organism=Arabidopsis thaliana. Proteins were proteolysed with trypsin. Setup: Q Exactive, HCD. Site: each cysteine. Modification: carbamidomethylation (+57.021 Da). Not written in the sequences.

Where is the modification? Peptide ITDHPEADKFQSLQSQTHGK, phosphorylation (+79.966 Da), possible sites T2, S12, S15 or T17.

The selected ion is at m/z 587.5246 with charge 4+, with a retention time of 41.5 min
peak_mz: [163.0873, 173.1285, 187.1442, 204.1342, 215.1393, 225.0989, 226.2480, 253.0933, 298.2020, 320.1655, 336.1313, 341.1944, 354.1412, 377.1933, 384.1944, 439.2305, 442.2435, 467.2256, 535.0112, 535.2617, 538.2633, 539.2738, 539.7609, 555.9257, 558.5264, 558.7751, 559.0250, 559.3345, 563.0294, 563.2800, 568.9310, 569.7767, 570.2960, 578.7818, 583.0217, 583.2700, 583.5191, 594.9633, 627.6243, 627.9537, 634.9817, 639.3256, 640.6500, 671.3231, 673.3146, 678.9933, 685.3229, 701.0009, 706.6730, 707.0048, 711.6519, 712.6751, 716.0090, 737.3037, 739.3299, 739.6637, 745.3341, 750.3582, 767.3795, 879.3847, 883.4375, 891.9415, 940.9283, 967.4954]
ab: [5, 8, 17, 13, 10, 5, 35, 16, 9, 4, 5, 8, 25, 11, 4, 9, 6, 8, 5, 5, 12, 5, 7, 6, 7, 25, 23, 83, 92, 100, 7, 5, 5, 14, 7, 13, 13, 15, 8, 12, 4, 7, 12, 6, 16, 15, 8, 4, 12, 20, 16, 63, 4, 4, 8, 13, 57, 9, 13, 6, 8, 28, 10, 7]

Result: site S15, ITDHPEADKFQSLQS(+79.97)QTHGK. Looking at y4 at 442.2435 and y5 at 570.2960, the match is with S15, not with T17. The ions b12^2 at 685.3229 and y6 at 737.3037 fit S15 and not S12. The site that agrees with y17^3 at 673.3146, y18^3 at 711.6519 and y16^2 at 940.9283 is S15 and not T2.

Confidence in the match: 0.98
Fragment annotation:
187.1442 → a2
204.1342 → y2
215.1393 → b2
320.1655 → y6-98^2
336.1313 → int(TDH-18)
341.1944 → y3
354.1412 → int(TDH)
384.1944 → y7-98^2
439.2305 → a4
442.2435 → y4
467.2256 → b4
563.0294 → precursor-98^4
563.2800 → precursor-98^4 13C
570.2960 → y5
583.0217 → precursor-18^4
583.2700 → precursor-17^4
583.5191 → precursor-17^4 13C
627.6243 → y16^3
627.9537 → y16^3 13C
639.3256 → y6-98
673.3146 → y17^3
685.3229 → b12^2
711.6519 → y18^3
737.3037 → y6
745.3341 → y19^3
767.3795 → y7-98
879.3847 → b8
891.9415 → y16-98^2
940.9283 → y16^2
967.4954 → y9-98